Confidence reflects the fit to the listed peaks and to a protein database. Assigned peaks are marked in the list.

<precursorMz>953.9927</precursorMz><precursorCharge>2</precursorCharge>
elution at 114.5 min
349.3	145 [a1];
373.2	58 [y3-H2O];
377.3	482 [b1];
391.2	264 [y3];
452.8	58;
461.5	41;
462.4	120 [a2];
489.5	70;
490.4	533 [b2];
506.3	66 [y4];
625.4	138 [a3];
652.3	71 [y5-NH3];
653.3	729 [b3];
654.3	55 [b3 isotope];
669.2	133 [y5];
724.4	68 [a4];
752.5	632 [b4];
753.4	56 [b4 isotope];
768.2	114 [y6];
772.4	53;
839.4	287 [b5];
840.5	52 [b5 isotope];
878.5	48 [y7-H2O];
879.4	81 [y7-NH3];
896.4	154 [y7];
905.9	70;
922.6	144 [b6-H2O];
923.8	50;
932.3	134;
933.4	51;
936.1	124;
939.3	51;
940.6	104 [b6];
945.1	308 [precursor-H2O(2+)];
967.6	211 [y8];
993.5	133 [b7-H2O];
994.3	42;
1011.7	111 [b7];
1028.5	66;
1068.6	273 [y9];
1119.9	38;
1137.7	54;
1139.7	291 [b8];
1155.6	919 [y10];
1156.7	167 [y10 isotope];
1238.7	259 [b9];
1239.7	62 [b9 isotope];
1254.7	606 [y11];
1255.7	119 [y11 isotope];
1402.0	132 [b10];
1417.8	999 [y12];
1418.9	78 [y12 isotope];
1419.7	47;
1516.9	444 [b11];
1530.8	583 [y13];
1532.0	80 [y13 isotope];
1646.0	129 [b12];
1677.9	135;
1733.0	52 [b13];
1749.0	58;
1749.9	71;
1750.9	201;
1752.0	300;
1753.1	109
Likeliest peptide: (tmt)-FIYVSTAQVYDESR (confident, 99%)
Modified residues: a TMT 6/10/11-plex tag on the N-terminus; Elemental formula: C84[13C]4H132N19[15N]O27; Error: +1.7 ppm; Bond coverage: 13 of 13; Protein's organism: Paratrimastix pyriformis; Measured neutral mass: 1905.971 Da; Order taken from the database: none

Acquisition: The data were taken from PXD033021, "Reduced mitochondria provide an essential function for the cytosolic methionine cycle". This sample is of Paratrimastix pyriformis origin. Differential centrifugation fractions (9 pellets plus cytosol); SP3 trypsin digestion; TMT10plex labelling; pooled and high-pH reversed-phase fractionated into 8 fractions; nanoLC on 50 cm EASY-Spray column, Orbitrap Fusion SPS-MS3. The sample: material: cells; tmt channels: differential centrifugation subcellular fractions (LOPIT). Enzyme: trypsin. Fragmentation was carried out by CID, with Orbitrap Fusion as the instrument. Low-resolution MS/MS; allow 0.5 m/z on fragment masses.